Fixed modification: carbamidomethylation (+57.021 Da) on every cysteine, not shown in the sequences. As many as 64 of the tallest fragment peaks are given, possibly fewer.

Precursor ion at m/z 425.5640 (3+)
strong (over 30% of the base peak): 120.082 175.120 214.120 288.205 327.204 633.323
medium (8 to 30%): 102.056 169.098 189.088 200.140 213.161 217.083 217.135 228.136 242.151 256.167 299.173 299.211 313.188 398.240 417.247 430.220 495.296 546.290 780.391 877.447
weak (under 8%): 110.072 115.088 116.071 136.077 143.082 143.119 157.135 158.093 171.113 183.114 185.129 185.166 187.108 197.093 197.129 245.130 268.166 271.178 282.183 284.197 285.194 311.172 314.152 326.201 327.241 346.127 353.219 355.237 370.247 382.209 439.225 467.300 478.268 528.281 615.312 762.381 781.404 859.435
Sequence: VNLAPFSEELR [almost certain, 99%]
Modified residues: none | Formula: C57H91N15O18 | Precursor mass error: +2.8 ppm | Bond coverage: 9 of 10 | Protein: Apolipoprotein A-I (APOA1, A0A9L0RR06) | Taxon: Equus caballus | Precursor neutral mass: 1273.670 Da | Residues whose order the peaks leave open: V1-N2
Interpreted peaks: 102.056 is Imm-E | 120.082 is Imm-F | 157.135 is internal LA-CO | 158.093 is y1-NH3 | 169.098 is internal AP | 175.120 is y1 | 185.129 is internal LA | 189.088 is internal SE-CO | 197.093 is b2-NH3 | 200.140 is internal NL-CO | 214.120 is b2 | 217.083 is internal SE | 217.135 is internal PF-CO | 228.136 is internal NL | 245.130 is internal PF | 271.178 is y2-NH3 | 282.183 is internal LAP | 288.205 is y2 | 299.173 is internal NLA | 299.211 is a3 | 327.204 is b3 | 346.127 is internal SEE | 370.247 is a4 | 398.240 is b4 | 417.247 is y3 | 430.220 is y7-H2O++ | 439.225 is y7++ | 467.300 is a5 | 478.268 is b5-NH3 | 495.296 is b5 | 528.281 is y4-H2O | 546.290 is y4 | 615.312 is y5-H2O | 633.323 is y5 | 762.381 is y6-H2O | 780.391 is y6 | 859.435 is y7-H2O | 877.447 is y7

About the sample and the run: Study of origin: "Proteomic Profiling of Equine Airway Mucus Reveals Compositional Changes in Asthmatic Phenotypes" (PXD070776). Taxonomy: Equus caballus. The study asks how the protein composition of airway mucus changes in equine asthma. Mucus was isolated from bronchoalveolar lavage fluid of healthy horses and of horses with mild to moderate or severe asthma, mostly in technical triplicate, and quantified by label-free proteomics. Recorded for this sample: material: airway mucus from bronchoalveolar lavage fluid; extract: Alcian Blue precipitated mucus pellet, FASP tryptic digest. Proteins were proteolysed with trypsin. Fragmentation was carried out by HCD, with Q Exactive HF as the instrument.